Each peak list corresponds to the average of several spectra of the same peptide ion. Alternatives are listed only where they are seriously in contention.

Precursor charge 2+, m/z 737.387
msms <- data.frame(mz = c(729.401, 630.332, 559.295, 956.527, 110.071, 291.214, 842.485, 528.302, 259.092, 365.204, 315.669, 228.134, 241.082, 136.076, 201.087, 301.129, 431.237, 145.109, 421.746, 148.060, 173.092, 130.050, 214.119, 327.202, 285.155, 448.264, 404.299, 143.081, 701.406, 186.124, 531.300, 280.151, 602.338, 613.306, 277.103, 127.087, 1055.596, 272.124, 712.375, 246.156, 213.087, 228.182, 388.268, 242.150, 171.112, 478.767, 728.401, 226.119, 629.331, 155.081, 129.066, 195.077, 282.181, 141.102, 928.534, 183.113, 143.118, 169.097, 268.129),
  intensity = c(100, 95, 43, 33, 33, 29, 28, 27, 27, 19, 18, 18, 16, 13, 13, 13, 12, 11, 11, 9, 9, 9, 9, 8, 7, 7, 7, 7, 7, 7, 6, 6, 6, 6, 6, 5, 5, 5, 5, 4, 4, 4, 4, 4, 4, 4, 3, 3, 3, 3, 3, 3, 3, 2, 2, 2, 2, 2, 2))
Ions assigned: {"148.060": "y1", "277.103": "y2", "246.156": "b1", "431.237": "b3", "559.295": "b4", "630.332": "b5", "729.401": "b6", "842.485": "b7", "956.527": "b8", "1055.596": "b9", "130.050": "y1-H2O", "259.092": "y2-H2O", "613.306": "b5-NH3", "712.375": "b6-NH3", "531.300": "a4", "602.338": "a5", "701.406": "a6", "928.534": "a8", "143.081": "AA internal", "143.118": "AV-CO internal", "171.112": "AV internal", "173.092": "AE-CO internal", "186.124": "NV-CO internal", "201.087": "AE internal", "214.119": "NV internal", "228.134": "IN internal", "242.150": "VAA internal", "272.124": "AAE internal", "285.155": "NVA internal", "327.202": "VIN internal", "145.109": "whole tag"}
Shortlist:
- [iTRAQ4plex]-TANQAVINVAAEE, 0.99
Mods: an iTRAQ 4-plex tag on the N-terminus
Chemical formula: C59[13C]3H104N17[15N]O23
Matched intensity: 67%

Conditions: The origin of the sample is Plasmodium falciparum. For these spectra the fragmentation method was HCD.